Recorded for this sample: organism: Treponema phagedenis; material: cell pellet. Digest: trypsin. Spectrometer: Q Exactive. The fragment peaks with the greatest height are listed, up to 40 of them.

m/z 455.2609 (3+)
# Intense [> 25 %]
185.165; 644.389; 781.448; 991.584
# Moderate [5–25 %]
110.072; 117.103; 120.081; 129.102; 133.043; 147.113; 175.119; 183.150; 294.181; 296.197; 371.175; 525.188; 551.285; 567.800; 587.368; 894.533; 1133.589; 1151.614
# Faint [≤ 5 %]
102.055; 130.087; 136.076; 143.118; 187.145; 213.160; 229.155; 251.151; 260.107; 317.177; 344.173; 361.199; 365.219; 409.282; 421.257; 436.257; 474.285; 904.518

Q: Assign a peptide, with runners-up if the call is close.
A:
  IVC[Carbamidomethyl]PLHGLIWR, probability 0.99

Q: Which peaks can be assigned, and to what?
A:
ion	m/z
imm. H	110.072
imm. C(cam)	133.043
y1	175.119
a2	185.165
b2	213.160
LH internal	251.151
VC[Carbamidomethyl] internal	260.107
y2-NH3	344.173
y2	361.199
C[Carbamidomethyl]PL internal	371.175
LHGL internal	421.257
y3	474.285
y9-NH3++	567.800
y4	587.368
y5	644.389
y6	781.448
y7	894.533
y8	991.584
y9	1151.614

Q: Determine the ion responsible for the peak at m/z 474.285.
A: At m/z 474.285: y3, corresponding to the last 3 residues (IWR), charge 1+.